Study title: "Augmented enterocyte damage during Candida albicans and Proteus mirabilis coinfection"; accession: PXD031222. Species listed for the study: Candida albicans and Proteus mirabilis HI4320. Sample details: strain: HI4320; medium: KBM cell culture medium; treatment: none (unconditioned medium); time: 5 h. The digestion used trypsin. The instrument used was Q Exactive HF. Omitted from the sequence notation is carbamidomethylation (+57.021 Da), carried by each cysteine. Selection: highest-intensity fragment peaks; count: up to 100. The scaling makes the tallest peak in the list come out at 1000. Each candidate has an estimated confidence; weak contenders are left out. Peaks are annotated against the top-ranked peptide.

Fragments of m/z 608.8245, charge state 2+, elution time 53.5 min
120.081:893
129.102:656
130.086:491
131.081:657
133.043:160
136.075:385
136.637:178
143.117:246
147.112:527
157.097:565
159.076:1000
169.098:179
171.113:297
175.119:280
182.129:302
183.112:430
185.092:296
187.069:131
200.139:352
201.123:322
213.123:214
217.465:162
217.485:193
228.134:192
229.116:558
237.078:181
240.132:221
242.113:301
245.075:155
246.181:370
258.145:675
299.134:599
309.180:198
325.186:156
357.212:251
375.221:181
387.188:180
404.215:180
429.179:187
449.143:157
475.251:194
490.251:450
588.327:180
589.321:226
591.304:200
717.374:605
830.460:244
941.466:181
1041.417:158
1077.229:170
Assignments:
  147.112 y1
  246.181 y2
  375.221 y3
  490.251 y4
  589.321 y5
  717.374 y7
  830.460 y8
  159.076 b2
  258.145 b3
  387.188 b4
  129.102 y1-H2O
  130.086 y1-NH3
  357.212 y3-H2O
  240.132 b3-H2O
  131.081 a2
  228.134 internal GAV
Putative IDs: {"SAVELGAVDEVK": "near certain"}
Calculated monoisotopic mass: 1215.6347 Da | Precursor mass error: -0.2 ppm | Intensity explained: 43% | Protein match: Protein-glutamate methylesterase/protein-glutamine glutaminase (cheB, B4EYP8) | Position in protein: 318-329 | Protein's organism: Proteus mirabilis | Order taken from the database: S1-A2, G6-A7